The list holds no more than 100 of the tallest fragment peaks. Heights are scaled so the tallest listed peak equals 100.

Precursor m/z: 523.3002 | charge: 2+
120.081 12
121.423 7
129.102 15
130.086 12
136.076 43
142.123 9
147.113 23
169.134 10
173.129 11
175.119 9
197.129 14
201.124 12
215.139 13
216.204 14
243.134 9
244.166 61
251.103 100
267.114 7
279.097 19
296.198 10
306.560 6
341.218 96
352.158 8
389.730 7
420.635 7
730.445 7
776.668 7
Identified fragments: {"129.102": "y1-H2O", "130.086": "y1-NH3", "136.076": "imm(Y)", "147.113": "y1", "173.129": "internal TV-CO", "197.129": "internal LT-H2O", "201.124": "internal TV", "215.139": "internal LT", "244.166": "y2", "251.103": "a2", "279.097": "b2", "341.218": "y3"}
Leading candidate: DYLTVIPPK
How sure: 0.95
Mods: none | Chemical formula: C50H80N10O14 | Precursor mass error: +0.3 ppm | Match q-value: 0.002 | Protein: 3-phosphoshikimate 1-carboxyvinyltransferase (aroA, B4ET25) | Position in protein: 364-372 | Protein's organism: Proteus mirabilis | Measured neutral mass: 1044.586 Da

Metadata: Organisms in this study: Candida albicans and Proteus mirabilis HI4320. Experimental condition: strain: HI4320; medium: KBM cell culture medium; treatment: none (unconditioned medium); time: 5 h. Proteins were proteolysed with trypsin. Acquired on Q Exactive HF.